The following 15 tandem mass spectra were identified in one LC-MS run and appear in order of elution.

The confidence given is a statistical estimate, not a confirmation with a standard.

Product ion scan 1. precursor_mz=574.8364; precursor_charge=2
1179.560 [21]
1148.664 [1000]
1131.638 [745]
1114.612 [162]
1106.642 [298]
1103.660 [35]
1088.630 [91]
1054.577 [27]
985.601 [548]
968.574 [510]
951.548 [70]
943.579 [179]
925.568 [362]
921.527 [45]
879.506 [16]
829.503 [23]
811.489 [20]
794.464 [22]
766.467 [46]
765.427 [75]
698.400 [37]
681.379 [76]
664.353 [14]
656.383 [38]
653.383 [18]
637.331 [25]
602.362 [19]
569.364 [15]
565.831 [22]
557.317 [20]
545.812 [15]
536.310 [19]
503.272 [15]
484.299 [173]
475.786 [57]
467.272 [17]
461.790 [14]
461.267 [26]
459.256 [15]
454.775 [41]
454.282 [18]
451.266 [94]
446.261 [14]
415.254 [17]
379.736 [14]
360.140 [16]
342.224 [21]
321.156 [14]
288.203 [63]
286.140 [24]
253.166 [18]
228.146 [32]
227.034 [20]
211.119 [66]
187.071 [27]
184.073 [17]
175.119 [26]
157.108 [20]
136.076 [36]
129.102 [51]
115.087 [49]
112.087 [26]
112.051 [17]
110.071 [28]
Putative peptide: ARRKGELRY (prob. 90%)
Calculated mass: 1147.6574 Da | Precursor error: +0.7 ppm | Matched intensity: 33% | Protein: ATP-binding cassette sub-family D member 1 (ABCD1, P33897) | Position in protein: 273-281 | Precursor neutral mass: 1147.658 Da
Fragment annotation: Imm-R-NH3 = 112.087; Imm-Y = 136.076; b2-NH3 = 211.119; b2 = 228.146; y2-NH3 = 321.156; y3 = 451.266; y7^2+ = 461.267; b8-NH3^2+ = 475.786; b8^2+ = 484.299; p-H2O^2+ = 565.831; b5 = 569.364; y5 = 637.331; b6-NH3 = 681.379; b6 = 698.400; y6 = 765.427; b7-NH3 = 794.464; b7 = 811.489; y7 = 921.527; p = 1148.664

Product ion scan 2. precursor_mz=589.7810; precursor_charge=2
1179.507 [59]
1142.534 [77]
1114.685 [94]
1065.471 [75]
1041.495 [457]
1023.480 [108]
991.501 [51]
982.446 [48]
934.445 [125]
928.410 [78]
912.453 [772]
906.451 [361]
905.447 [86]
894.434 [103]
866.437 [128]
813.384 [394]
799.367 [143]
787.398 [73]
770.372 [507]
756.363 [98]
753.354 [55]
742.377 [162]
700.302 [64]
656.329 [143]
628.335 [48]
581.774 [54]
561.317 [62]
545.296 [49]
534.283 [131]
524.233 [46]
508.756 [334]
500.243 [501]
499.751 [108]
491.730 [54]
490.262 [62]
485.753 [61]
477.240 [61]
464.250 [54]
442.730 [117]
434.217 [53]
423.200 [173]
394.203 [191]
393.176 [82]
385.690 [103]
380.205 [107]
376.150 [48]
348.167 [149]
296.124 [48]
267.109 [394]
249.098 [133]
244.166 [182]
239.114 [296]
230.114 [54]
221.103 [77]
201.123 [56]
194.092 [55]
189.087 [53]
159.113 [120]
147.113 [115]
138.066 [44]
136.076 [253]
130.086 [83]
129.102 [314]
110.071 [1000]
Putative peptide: HEVGHERDSL (prob. 99%)
Calculated mass: 1177.5476 Da | Precursor error: -0.1 ppm | Matched intensity: 42% | Protein: Liprin-alpha-1 (PPFIA1, Q13136) | Position in protein: 69-78 | Precursor neutral mass: 1177.547 Da
Fragment annotation: Imm-H = 110.071; y2-H2O = 201.123; a2 = 239.114; b2-H2O = 249.098; b2 = 267.109; b3-H2O = 348.167; b4 = 423.200; y4 = 490.262; b9^2+ = 524.233; y6 = 756.363; y7 = 813.384; y8-H2O = 894.434; y8 = 912.453; y9-H2O = 1023.480; y9 = 1041.495

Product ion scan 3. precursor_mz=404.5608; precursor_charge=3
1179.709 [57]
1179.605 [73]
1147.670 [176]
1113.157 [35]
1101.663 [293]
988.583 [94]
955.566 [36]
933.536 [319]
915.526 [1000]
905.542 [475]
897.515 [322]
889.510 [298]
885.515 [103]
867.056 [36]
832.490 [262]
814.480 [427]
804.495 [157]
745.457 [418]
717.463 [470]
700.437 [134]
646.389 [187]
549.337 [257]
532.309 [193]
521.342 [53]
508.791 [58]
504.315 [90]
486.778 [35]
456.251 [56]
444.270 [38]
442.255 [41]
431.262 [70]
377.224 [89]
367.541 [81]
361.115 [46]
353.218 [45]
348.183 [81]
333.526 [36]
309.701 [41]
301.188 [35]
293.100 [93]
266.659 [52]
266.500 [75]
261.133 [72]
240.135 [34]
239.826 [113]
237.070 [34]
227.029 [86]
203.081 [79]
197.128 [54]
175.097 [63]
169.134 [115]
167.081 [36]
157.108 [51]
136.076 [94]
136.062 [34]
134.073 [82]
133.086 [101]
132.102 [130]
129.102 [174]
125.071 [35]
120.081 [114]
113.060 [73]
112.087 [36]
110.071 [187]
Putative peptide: RRVHPVSTM(ox)I (prob. 99%)
Calculated mass: 1210.6605 Da | Precursor error: +0.1 ppm | Matched intensity: 54% | Protein: L-lactate dehydrogenase A chain (LDHA, P00338) | Position in protein: 268-277 | Precursor neutral mass: 1210.661 Da
Fragment annotation: Imm-H = 110.071; Imm-R-NH3 = 112.087; y1 = 132.102; b2^2+ = 157.108; b4-NH3^2+ = 266.659; a4 = 521.342; b4-NH3 = 532.309; b4 = 549.337; b5 = 646.389; a6 = 717.463; b6 = 745.457; a7 = 804.495; b7-H2O = 814.480; b7 = 832.490; a8 = 905.542; b8-H2O = 915.526; b8 = 933.536

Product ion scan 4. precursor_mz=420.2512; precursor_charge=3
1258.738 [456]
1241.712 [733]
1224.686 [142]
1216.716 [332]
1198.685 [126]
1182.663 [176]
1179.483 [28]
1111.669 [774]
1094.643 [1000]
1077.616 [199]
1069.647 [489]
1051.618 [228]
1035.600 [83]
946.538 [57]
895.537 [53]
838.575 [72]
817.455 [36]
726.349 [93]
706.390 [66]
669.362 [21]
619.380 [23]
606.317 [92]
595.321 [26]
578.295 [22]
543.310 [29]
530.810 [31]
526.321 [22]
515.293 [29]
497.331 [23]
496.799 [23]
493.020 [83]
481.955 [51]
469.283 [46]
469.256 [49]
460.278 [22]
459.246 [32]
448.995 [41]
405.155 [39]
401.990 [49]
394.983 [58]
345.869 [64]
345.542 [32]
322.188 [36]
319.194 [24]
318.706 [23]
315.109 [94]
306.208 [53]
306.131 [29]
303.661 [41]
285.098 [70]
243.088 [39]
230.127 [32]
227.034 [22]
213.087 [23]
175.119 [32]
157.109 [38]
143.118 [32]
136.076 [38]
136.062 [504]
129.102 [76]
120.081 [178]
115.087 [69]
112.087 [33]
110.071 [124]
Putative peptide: RRIARHFRF (prob. 90%)
Calculated mass: 1257.7319 Da | Precursor error: -0.1 ppm | Matched intensity: 16% | Protein: Ubiquitin carboxyl-terminal hydrolase 42 (USP42, Q9H9J4) | Position in protein: 184-192 | Precursor neutral mass: 1257.732 Da
Fragment annotation: Imm-H = 110.071; Imm-R-NH3 = 112.087; Imm-F = 120.081; b2^2+ = 157.109; y4^2+ = 303.661; b5-NH3^2+ = 318.706; y2 = 322.188; b7-H2O^2+ = 460.278; y3 = 469.256; b7^2+ = 469.283; b4 = 497.331; y8-NH3^2+ = 543.310; y4 = 606.317; y7 = 946.538; p = 1258.738

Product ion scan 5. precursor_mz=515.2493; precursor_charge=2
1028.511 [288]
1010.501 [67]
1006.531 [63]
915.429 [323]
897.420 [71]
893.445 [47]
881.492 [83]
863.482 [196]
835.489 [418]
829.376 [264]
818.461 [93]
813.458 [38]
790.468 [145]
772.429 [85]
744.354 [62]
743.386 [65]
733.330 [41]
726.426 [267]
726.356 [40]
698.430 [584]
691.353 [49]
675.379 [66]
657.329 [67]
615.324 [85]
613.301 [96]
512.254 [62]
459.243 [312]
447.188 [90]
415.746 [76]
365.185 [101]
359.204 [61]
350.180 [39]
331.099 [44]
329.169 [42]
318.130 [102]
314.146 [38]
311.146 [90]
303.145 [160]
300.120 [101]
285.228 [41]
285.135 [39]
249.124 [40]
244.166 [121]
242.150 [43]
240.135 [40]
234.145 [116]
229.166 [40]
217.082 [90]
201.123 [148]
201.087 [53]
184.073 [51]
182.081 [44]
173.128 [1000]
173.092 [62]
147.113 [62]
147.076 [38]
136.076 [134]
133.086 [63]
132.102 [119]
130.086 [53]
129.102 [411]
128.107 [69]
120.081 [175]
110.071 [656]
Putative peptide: TVSETFMSK (prob. 99%)
Calculated mass: 1028.4848 Da | Precursor error: -0.8 ppm | Matched intensity: 31% | Precursor neutral mass: 1028.484 Da
Fragment annotation: Imm-F = 120.081; y1-H2O = 129.102; y1-NH3 = 130.086; y1 = 147.113; a2 = 173.128; b2 = 201.123; y2 = 234.145; int(SET-H2O) = 300.120; int(SET) = 318.130; y3 = 365.185; y4 = 512.254; y5 = 613.301; y7 = 829.376

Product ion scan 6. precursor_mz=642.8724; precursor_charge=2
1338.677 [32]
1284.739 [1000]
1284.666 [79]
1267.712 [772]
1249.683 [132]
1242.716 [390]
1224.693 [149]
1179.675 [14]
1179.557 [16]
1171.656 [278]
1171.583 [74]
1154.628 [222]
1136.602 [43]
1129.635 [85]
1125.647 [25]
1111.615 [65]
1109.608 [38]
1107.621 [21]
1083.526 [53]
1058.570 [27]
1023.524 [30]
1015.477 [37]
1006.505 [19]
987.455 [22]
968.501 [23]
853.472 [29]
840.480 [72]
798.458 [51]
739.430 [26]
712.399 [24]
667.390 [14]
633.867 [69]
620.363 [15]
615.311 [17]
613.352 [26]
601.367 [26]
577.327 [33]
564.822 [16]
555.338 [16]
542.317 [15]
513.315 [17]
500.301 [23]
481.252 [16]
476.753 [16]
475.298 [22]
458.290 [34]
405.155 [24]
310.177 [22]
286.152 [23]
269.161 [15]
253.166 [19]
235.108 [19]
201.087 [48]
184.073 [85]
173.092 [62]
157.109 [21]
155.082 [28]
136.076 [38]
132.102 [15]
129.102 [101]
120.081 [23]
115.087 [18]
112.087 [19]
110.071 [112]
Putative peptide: RELREREALL (prob. 90%)
Calculated mass: 1283.7310 Da | Precursor error: -0.6 ppm | Matched intensity: 29% | Protein: A-kinase anchor protein 13 (AKAP13, Q12802) | Position in protein: 2610-2619 | Precursor neutral mass: 1283.730 Da
Fragment annotation: Imm-R-NH3 = 112.087; y1 = 132.102; b2 = 286.152; b7-NH3^2+ = 476.753; y8^2+ = 500.301; b4 = 555.338; y9^2+ = 564.822; b9^2+ = 577.327; y5 = 601.367; p-H2O^2+ = 633.867; y6-H2O = 712.399; b6 = 840.480; y9-NH3 = 1111.615; p = 1284.739

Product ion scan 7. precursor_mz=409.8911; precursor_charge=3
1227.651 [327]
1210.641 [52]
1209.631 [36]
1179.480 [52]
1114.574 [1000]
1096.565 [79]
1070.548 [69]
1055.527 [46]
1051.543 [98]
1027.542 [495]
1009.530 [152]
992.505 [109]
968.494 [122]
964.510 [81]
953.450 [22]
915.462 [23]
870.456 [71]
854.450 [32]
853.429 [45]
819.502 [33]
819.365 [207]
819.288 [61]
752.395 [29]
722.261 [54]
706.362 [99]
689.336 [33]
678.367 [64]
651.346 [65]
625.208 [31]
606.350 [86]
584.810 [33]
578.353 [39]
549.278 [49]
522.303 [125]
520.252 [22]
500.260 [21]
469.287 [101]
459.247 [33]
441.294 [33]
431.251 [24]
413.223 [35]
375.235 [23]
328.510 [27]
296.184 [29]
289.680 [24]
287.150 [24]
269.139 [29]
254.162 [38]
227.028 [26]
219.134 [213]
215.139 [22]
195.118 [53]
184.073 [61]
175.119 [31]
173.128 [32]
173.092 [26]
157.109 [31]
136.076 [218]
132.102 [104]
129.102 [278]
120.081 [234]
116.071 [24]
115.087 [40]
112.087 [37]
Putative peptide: RRYTEFRSL (prob. 99%)
Calculated mass: 1226.6520 Da | Precursor error: -0.4 ppm | Matched intensity: 30% | Protein: Sorting nexin-29 (SNX29, Q8TEQ0) | Position in protein: 693-701 | Precursor neutral mass: 1226.651 Da
Fragment annotation: Imm-R-NH3 = 112.087; Imm-F = 120.081; y1 = 132.102; Imm-Y = 136.076; b2^2+ = 157.109; y2 = 219.134; b2-NH3 = 296.184; y3 = 375.235; b3-NH3 = 459.247; int(EFRS) = 520.252; y4 = 522.303; y5 = 651.346; a5 = 678.367; b5-NH3 = 689.336; b5 = 706.362; y6 = 752.395; b6 = 853.429; y7 = 915.462; b7-NH3 = 992.505; b7 = 1009.530; b8 = 1096.565

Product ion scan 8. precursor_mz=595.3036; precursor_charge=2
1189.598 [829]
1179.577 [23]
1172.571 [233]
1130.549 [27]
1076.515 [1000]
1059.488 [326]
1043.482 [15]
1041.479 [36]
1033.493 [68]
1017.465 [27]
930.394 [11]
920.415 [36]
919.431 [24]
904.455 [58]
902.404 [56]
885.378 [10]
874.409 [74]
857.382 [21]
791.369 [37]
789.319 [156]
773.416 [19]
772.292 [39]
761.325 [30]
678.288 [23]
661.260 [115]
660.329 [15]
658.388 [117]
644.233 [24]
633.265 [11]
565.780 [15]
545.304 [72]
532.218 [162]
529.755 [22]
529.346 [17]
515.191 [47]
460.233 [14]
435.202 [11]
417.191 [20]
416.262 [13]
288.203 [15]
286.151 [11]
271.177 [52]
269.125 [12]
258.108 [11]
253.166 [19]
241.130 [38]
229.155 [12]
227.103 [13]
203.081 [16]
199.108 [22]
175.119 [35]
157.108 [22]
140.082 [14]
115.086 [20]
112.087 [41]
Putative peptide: REMDTARTPL (prob. 90%)
Calculated mass: 1188.5921 Da | Precursor error: +0.5 ppm | Matched intensity: 35% | Protein: Cleavage and polyadenylation specificity factor subunit 6 (CPSF6, Q16630) | Position in protein: 400-409 | Precursor neutral mass: 1188.593 Da
Fragment annotation: Imm-R-NH3 = 112.087; y2 = 229.155; b2-NH3 = 269.125; b2 = 286.151; b3 = 417.191; b4-NH3 = 515.191; b9^2+ = 529.755; b4 = 532.218; b5 = 633.265; y6 = 658.388; y7 = 773.416; y8 = 904.455; y9 = 1033.493; b9-NH3 = 1041.479; p = 1189.598

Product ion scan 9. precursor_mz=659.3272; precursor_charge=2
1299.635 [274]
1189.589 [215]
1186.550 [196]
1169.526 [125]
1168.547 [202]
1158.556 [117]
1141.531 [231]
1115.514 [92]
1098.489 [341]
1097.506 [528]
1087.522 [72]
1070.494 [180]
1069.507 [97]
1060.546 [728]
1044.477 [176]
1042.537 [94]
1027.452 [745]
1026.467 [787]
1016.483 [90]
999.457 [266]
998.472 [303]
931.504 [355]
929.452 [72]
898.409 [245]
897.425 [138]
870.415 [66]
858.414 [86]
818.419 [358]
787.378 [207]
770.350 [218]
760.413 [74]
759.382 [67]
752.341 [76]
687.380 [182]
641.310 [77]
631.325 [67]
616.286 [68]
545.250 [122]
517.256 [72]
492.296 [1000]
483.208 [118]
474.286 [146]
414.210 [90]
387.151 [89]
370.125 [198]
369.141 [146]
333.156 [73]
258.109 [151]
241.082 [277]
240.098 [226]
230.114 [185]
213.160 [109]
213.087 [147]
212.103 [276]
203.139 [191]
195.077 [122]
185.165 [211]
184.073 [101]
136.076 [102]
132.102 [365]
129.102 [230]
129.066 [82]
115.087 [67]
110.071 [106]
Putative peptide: QEELMRQEAAL (prob. 99%)
Calculated mass: 1316.6395 Da | Precursor error: +0.3 ppm | Matched intensity: 64% | Protein: WW domain-containing transcription regulator protein 1 (WWTR1, Q9GZV5) | Position in protein: 251-261 | Precursor neutral mass: 1316.640 Da
Fragment annotation: y1 = 132.102; y2 = 203.139; a2 = 230.114; b2-H2O = 240.098; b2-NH3 = 241.082; b2 = 258.109; b3-H2O = 369.141; b3-NH3 = 370.125; b3 = 387.151; int(RQE) = 414.210; b4-NH3 = 483.208; int(MRQE) = 545.250; y6 = 687.380; a6 = 759.382; b6-NH3 = 770.350; b6 = 787.378; y7 = 818.419; b7-H2O = 897.425; b7-NH3 = 898.409; y8 = 931.504; a8 = 1016.483; b8-H2O = 1026.467; b8-NH3 = 1027.452; y9-H2O = 1042.537; b8 = 1044.477; y9 = 1060.546; a9 = 1087.522; b9-H2O = 1097.506; b9-NH3 = 1098.489; b9 = 1115.514; a10 = 1158.556; b10-H2O = 1168.547; b10-NH3 = 1169.526; b10 = 1186.550; y10 = 1189.589

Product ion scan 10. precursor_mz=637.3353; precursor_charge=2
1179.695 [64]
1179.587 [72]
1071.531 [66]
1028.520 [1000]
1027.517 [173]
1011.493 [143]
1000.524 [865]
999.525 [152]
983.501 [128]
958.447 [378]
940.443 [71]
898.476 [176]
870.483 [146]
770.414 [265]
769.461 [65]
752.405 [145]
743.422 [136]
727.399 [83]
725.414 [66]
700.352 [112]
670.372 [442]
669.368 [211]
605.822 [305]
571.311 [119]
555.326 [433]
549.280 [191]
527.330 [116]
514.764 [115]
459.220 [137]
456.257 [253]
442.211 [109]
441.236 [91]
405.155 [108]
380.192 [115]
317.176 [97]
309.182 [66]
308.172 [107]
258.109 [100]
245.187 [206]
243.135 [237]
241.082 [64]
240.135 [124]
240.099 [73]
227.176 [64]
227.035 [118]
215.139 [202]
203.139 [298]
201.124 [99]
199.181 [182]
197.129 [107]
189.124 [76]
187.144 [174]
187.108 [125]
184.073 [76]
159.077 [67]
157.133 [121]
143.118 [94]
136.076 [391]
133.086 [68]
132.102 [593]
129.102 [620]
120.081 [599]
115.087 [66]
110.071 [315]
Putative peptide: KEAELENSGLAL (prob. 90%)
Calculated mass: 1272.6561 Da | Precursor error: -0.1 ppm | Matched intensity: 15% | Protein: Zinc finger CCHC domain-containing protein 8 (ZCCHC8, Q6NZY4) | Position in protein: 324-335 | Precursor neutral mass: 1272.656 Da
Fragment annotation: y1 = 132.102; y2 = 203.139; b2-H2O = 240.135; b8-H2O^2+ = 442.211; b5 = 571.311; b6 = 700.352; b9-H2O = 940.443; b9 = 958.447; b10 = 1071.531

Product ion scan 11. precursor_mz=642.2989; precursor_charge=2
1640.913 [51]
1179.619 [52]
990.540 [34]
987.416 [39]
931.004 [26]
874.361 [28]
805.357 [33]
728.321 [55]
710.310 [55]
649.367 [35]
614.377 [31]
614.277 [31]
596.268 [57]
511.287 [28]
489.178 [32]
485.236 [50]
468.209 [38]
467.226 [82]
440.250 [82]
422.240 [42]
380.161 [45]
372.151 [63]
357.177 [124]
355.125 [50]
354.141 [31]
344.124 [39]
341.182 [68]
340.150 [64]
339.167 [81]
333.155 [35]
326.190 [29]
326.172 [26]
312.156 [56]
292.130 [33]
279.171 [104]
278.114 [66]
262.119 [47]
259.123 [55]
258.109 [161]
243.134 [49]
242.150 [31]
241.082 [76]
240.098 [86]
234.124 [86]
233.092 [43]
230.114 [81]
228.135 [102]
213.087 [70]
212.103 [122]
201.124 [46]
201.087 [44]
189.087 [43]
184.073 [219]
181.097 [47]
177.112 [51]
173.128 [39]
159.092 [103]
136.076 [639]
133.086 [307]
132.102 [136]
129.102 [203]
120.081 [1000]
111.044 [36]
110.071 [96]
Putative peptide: QEVQENYNFL (prob. 99%)
Calculated mass: 1282.5830 Da | Precursor error: +0.2 ppm | Matched intensity: 58% | Protein: FACT complex subunit SPT16 (SUPT16H, Q9Y5B9) | Position in protein: 296-305 | Precursor neutral mass: 1282.583 Da
Fragment annotation: Imm-F = 120.081; y1 = 132.102; Imm-Y = 136.076; int(VQ) = 228.135; a2 = 230.114; int(NF-CO) = 234.124; b2-H2O = 240.098; b2-NH3 = 241.082; b2 = 258.109; int(NF) = 262.119; int(NY) = 278.114; y2 = 279.171; b3-H2O = 339.167; b3-NH3 = 340.150; int(QEN-H2O) = 354.141; b3 = 357.177; int(QEN) = 372.151; b4-H2O = 467.226; b4-NH3 = 468.209; b4 = 485.236; b5-H2O = 596.268; b5 = 614.277; b6-H2O = 710.310; b6 = 728.321; b7-NH3 = 874.361; b8-H2O = 987.416

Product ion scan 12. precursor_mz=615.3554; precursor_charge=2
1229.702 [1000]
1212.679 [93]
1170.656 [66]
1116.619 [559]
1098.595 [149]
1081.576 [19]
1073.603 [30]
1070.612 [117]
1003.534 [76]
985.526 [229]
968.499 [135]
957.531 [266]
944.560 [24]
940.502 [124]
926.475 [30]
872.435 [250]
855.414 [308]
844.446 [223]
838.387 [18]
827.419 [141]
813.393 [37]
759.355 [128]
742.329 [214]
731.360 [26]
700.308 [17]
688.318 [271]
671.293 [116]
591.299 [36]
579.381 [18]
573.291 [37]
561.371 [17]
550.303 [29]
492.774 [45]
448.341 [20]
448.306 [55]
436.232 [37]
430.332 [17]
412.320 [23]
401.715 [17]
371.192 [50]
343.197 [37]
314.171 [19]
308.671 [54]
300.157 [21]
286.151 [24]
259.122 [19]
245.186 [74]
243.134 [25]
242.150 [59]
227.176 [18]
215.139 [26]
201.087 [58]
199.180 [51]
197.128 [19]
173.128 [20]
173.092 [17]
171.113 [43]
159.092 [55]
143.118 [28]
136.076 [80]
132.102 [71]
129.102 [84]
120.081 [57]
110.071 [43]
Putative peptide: REMRDAIILI (prob. 99%)
Calculated mass: 1228.6962 Da | Precursor error: +0.1 ppm | Matched intensity: 57% | Protein: ADP-ribosylation factor 6 (ARF6, P62330) | Position in protein: 110-119 | Precursor neutral mass: 1228.696 Da
Fragment annotation: y1 = 132.102; y2-H2O = 227.176; y2 = 245.186; b2 = 286.151; int(DAI) = 300.157; b4 = 573.291; b5-NH3 = 671.293; b5 = 688.318; a6 = 731.360; b6-NH3 = 742.329; b6 = 759.355; a7 = 844.446; b7-NH3 = 855.414; b7 = 872.435; y8 = 944.560; a8 = 957.531; b8-NH3 = 968.499; b8 = 985.526; y9 = 1073.603; b9-NH3 = 1081.576; p = 1229.702

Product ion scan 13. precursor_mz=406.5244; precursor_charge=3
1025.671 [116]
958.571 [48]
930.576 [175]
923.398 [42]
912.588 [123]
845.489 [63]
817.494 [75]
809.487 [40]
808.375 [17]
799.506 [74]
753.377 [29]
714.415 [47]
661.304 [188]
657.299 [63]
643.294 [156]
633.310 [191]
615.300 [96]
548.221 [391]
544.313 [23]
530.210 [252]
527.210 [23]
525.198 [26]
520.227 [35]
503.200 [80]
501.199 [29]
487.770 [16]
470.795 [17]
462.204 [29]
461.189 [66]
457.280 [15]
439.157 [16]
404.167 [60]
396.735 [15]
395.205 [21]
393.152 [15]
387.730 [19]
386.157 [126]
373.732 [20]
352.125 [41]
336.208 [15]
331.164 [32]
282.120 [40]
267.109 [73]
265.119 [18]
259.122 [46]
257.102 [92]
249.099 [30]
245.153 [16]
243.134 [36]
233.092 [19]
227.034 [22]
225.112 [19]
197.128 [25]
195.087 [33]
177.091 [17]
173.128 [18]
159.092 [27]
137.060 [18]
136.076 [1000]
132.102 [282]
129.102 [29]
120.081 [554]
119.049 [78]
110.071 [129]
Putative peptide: HEHGSLFDYL (prob. 99%)
Calculated mass: 1216.5513 Da | Precursor error: +0.1 ppm | Matched intensity: 67% | Precursor neutral mass: 1216.551 Da
Fragment annotation: Imm-H = 110.071; Imm-F = 120.081; y1 = 132.102; Imm-Y = 136.076; int(HG) = 195.087; b2-H2O = 249.099; b2 = 267.109; int(HGS) = 282.120; b3-H2O = 386.157; int(HGSL) = 395.205; b3 = 404.167; b4 = 461.189; b8^2+ = 462.204; a5 = 520.227; b5-H2O = 530.210; b5 = 548.221; a6 = 633.310; b6-H2O = 643.294; b6 = 661.304; b7 = 808.375; b8 = 923.398

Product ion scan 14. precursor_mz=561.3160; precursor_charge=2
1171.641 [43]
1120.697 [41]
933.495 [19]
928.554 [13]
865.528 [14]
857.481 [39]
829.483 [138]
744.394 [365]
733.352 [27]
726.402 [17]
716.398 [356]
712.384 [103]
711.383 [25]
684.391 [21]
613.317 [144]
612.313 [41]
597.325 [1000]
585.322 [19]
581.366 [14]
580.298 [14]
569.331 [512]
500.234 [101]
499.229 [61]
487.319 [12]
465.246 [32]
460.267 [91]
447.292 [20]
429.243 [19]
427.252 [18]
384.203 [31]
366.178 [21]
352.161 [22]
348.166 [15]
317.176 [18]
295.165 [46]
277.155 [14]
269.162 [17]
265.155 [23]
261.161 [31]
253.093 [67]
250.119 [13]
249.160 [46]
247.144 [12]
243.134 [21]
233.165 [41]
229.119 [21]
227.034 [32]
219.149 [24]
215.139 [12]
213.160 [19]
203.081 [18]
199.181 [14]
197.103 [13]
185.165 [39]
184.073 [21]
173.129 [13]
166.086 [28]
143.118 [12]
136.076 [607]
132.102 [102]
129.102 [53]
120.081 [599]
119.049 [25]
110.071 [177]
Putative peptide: GRVFHFLVF (prob. 99%)
Calculated mass: 1120.6182 Da | Precursor error: -0.7 ppm | Matched intensity: 63% | Protein: Large ribosomal subunit protein mL37 (MRPL37, Q9BZE1) | Position in protein: 349-357 | Precursor neutral mass: 1120.617 Da
Fragment annotation: Imm-H = 110.071; Imm-F = 120.081; y1 = 166.086; int(LV-CO) = 185.165; b2-NH3 = 197.103; int(LV) = 213.160; int(FL-CO) = 233.165; y2-H2O = 247.144; int(FL) = 261.161; y2 = 265.155; int(VFH) = 384.203; b7^2+ = 429.243; b4 = 460.267; a5 = 569.331; b5-NH3 = 580.298; b5 = 597.325; a6 = 716.398; b6 = 744.394; a7 = 829.483; b7 = 857.481

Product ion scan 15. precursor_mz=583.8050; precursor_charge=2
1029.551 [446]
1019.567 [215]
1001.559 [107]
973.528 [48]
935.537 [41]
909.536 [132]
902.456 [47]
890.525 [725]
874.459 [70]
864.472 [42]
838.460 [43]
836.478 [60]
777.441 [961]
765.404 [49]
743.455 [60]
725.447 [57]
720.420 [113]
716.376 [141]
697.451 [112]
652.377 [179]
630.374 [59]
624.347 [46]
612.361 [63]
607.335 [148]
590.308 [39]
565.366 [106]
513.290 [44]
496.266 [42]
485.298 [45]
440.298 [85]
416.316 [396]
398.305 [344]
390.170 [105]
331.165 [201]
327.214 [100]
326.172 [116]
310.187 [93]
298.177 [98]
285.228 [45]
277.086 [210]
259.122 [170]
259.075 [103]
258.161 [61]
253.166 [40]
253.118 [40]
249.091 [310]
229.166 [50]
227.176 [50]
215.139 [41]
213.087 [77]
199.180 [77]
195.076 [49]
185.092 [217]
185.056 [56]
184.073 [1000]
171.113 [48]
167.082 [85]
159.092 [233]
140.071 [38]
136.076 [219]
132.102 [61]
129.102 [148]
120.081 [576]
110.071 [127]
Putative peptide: M(ox)ELGLRWVF (prob. 99%)
Calculated mass: 1165.5954 Da | Precursor error: +0.0 ppm | Matched intensity: 48% | Protein: Immunoglobulin heavy variable 3-21 (IGHV3-21, A0A0B4J1V1) | Position in protein: 1-9 | Precursor neutral mass: 1165.595 Da
Fragment annotation: Imm-F = 120.081; Imm-W = 159.092; int(LG) = 171.113; b2-CH4SO = 213.087; a2 = 249.091; b2-H2O = 259.075; b2 = 277.086; b3-CH4SO = 326.172; int(GLR) = 327.214; b3 = 390.170; int(LGLR) = 440.298; int(GLRW) = 513.290; y4-NH3 = 590.308; y4 = 607.335; b6-CH4SO = 652.377; b6 = 716.376; y5 = 720.420; y6 = 777.441; b7-CH4SO = 838.460; a7 = 874.459; y7 = 890.525; b7 = 902.456; y8-H2O = 1001.559; y8 = 1019.567

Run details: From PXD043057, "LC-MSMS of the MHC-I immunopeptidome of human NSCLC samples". Species sampled: Homo sapiens. Recorded for this sample: material: lung tumor tissue; clinical group: non-small cell lung carcinoma; extract: MHC class I immunoprecipitation (W6/32), eluted peptides. The analysis was done without digesting the sample with a protease. Instrument: orbitrap.